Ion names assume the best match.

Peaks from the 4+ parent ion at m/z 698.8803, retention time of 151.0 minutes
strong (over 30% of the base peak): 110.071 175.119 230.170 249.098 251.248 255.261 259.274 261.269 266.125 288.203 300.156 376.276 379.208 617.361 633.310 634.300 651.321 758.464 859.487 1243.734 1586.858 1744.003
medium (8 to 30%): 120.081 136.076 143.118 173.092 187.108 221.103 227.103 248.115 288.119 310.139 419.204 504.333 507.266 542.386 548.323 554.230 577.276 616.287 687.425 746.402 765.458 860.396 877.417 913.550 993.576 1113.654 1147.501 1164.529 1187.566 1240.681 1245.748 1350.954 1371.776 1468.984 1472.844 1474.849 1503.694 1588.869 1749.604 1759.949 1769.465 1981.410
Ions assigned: 110.071 imm(H), 173.092 internal-TA, 175.119 y1+, 227.103 internal-PE, 230.170 whole tag, 248.115 b2-H2O+, 249.098 b2-NH3+, 266.125 b2+, 288.119 internal-TAD, 288.203 y2+, 300.156 internal-VEA, 379.208 b3+, 419.204 b4-NH3+, 507.266 b5+, 542.386 internal-ALK[TMT6plex], 577.276 b6-NH3+, 617.361 y5+, 633.310 b7-H2O+, 634.300 b7-NH3+, 651.321 b7+, 746.402 y6+, 765.458 y11++, 859.487 y7+, 860.396 b9-NH3+, 877.417 b9+, 1147.501 b12-NH3+, 1164.529 b12+, 1744.003 y13+
Leading candidate: QHLGASGPETADVEALK[TMT6plex]LEVTELR
Confidence: 99%
Mods: a TMT 6/10/11-plex tag on K17
Elemental formula: C118[13C]4H203N32[15N]O41
Calculated monoisotopic mass: 2791.4919 Da
Mass error: +0.1 ppm
Backbone bonds with an ion: 13 of 23
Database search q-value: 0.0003
From protein: c-Myc-binding protein (MGAL_10B092677, A0A8B6GPL4)
Residues: 48-71
Protein's organism: Mytilus galloprovincialis
Neutral mass: 2791.492 Da
Order taken from the database: Q1-H2, G4-A5, S6-G7, P8-E9, T10-A11, E14-K17, V20-E22

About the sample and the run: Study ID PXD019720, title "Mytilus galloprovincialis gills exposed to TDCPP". Sample organism: Mytilus galloprovincialis. Sample details: run type: fraction series; material: gills; mixed conditions: control, solvent control (acetone) and TDCPP 10 µg/L at 7 and 28 days; extract: high pH reversed-phase peptide fraction; fraction: fraction 4. Cleavage enzyme: trypsin. MS instrument: LTQ Orbitrap Elite.